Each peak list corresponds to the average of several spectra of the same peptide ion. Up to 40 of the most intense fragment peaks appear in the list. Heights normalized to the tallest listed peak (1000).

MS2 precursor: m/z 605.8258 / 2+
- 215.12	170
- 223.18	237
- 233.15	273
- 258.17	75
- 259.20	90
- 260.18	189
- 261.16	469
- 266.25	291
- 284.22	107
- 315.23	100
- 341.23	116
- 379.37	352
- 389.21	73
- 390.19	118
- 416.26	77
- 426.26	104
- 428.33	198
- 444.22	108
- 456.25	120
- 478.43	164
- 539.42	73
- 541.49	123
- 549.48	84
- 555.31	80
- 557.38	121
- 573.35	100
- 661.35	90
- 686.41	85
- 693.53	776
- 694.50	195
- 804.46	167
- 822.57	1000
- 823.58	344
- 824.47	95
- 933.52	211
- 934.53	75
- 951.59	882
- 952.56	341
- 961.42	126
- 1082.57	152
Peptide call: GAMEESGAVL[+6.0201]IK
Posterior probability: 99%
Mods: a heavy SILAC label on L10
Elemental formula: C45[13C]6H89N13O18S
Monoisotopic mass: 1209.6371 Da
Share of listed intensity explained: 58%
Cleavages seen: 7 of 11
Source protein: Mannitol-1-phosphate 5-dehydrogenase (mtlD, P09424)
Residues whose order the peaks leave open: G1-A2, S6-G7, L10-K12
Fragment ions:
- 379.37: y3
- 478.43: y4
- 549.48: y5
- 693.53: y7
- 822.57: y8
- 951.59: y9
- 1082.57: y10
- 389.21: b4
- 933.52: b10-H2O
- 260.18: b3 or y2
- 804.46: a9 or y8-H2O
- 694.50: y7 M+1
- 823.58: y8 M+1
- 952.56: y9 M+1

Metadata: The specimen is from Escherichia coli. The experiment used HCD for fragmentation. Fragments were measured at unit resolution, so match them within 0.5 m/z.